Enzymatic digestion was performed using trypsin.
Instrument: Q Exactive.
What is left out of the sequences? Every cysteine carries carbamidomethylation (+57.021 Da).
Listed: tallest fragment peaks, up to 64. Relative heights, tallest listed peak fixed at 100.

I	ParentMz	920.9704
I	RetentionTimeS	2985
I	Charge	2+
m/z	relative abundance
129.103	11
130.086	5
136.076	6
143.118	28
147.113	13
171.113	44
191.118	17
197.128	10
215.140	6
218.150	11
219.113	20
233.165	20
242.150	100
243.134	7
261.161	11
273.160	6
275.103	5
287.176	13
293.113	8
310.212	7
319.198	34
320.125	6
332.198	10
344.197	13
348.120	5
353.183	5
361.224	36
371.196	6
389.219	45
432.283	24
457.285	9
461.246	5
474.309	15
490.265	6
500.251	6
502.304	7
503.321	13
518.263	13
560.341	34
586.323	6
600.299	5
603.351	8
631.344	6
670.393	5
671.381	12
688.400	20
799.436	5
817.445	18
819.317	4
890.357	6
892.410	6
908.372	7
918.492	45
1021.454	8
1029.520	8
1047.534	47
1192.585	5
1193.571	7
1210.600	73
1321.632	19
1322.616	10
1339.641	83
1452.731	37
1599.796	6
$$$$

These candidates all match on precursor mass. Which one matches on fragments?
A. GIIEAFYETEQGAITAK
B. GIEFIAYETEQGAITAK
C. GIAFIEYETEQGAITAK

Select C (GIAFIEYETEQGAITAK).

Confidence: 99%
Ion assignments:
242.150,b3
1339.641,y12
1210.600,y11
1047.534,y10
389.219,b4
918.492,y9
171.113,b2
1452.731,y13
361.224,a4
319.198,y3
560.341,y6
143.118,a2
432.283,y4
219.113,int AF
688.400,y7
233.165,int FI-28
1321.632,y12-18
817.445,y8
191.118,int AF-28
474.309,a5
147.113,y1
503.321,y5
671.381,y7-17
261.161,int FI
129.103,y1-18
218.150,y2
197.128,int IT-18
1322.616,y12-17
332.198,int IAF
1029.520,y10-18
293.113,int EY
603.351,a6
243.134,int IE
502.304,b5
1193.571,y11-17
1599.796,y14
215.140,int IT
136.076,imm. Y
631.344,b6
130.086,y1-17
670.393,y7-18
275.103,int EY-18
1192.585,y11-18
799.436,y8-18